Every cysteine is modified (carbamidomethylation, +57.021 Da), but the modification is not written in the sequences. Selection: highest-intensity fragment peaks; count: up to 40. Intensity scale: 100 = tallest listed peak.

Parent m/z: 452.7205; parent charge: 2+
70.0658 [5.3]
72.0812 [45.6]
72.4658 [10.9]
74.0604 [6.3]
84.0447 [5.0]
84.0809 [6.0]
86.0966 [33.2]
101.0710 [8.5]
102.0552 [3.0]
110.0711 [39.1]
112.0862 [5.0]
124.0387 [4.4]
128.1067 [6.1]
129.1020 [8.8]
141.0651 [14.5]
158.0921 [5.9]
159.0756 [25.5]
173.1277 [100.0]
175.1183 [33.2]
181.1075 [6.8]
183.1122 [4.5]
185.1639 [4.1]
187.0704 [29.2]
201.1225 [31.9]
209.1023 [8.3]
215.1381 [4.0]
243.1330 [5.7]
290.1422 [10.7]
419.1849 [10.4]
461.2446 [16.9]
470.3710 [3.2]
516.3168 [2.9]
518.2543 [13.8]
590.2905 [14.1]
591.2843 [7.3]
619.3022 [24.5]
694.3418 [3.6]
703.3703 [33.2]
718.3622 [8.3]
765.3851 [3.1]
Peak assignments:
| m/z | ion |
|---|---|
| 175.1183 | y(1)+ |
| 290.1422 | y(2)+ |
| 419.1849 | y(3)+ |
| 518.2543 | y(4)+ |
| 619.3022 | y(5)+ |
| 718.3622 | y(6)+ |
| 187.0704 | b(2)+ |
| 158.0921 | y(1)-NH3+ |
| 159.0756 | a(2)+ |
| 72.0812 | immonium V |
| 74.0604 | immonium T |
| 84.0447 | immonium E-H2O |
| 102.0552 | immonium E |
| 112.0862 | immonium R-NH3 |
Best hit: GEVTVEDR, probability 99%
PTMs: none
Theoretical neutral mass: 903.4298 Da
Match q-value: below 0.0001
Measured neutral mass: 903.426 Da
Order not shown by the fragments: G1-E2

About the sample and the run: Source species: Nitrospira moscoviensis. The sample: run type: fraction series; strain: M-1; genome: NZ_CP011801.1; material: cells; medium: NOB mineral salts medium with nitrite; setting: membrane bioreactor, steady state; extract: soluble protein fraction, high pH reversed-phase fractionated; fraction: high pH fraction 8. The protease here was trypsin. These spectra were measured on Q Exactive.